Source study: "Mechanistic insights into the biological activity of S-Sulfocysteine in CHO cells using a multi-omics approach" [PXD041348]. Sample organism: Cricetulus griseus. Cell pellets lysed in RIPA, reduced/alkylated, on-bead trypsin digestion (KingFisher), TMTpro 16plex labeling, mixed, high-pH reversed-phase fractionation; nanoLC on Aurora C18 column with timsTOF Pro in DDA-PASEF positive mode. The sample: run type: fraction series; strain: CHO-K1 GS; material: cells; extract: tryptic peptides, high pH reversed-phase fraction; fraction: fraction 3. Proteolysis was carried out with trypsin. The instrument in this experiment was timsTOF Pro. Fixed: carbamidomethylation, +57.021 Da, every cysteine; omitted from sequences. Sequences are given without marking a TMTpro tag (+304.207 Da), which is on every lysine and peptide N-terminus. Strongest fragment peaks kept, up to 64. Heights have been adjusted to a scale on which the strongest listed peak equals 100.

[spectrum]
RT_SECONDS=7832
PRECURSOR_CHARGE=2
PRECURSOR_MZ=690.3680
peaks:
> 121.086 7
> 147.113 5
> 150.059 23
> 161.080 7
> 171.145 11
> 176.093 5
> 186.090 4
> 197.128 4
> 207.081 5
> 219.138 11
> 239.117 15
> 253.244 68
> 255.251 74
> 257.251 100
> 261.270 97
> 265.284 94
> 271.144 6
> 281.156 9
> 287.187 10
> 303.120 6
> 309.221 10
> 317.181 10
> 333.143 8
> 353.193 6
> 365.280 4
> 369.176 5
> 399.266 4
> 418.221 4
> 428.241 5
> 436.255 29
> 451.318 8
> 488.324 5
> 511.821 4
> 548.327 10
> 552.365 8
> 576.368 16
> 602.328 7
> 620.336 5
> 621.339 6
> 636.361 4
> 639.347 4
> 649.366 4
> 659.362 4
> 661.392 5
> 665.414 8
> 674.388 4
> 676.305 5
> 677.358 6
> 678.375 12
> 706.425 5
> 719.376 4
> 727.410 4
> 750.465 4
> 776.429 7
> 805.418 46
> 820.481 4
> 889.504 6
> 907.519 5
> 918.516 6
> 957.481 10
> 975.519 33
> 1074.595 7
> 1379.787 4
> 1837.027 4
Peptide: MPSGQLGVVGM (99%)
PTMs: only the fixed ones; Molecular formula: C53[13C]7H103N13[15N]2O17S2; Error: -4.3 ppm; Share of listed intensity explained: 19%; Backbone bonds with an ion: 9 of 10; Measured neutral mass: 1378.721 Da; Peptide ends: one end was not made by the enzyme; Order taken from the database: P2-S3
Peak annotations:
m/z 150.059: y1
m/z 207.081: y2
m/z 436.255: b1
m/z 620.336: b3
m/z 677.358: b4
m/z 805.418: b5
m/z 918.516: b6
m/z 975.519: b7
m/z 1074.595: b8
m/z 602.328: b3-H2O
m/z 659.362: b4-H2O
m/z 649.366: a4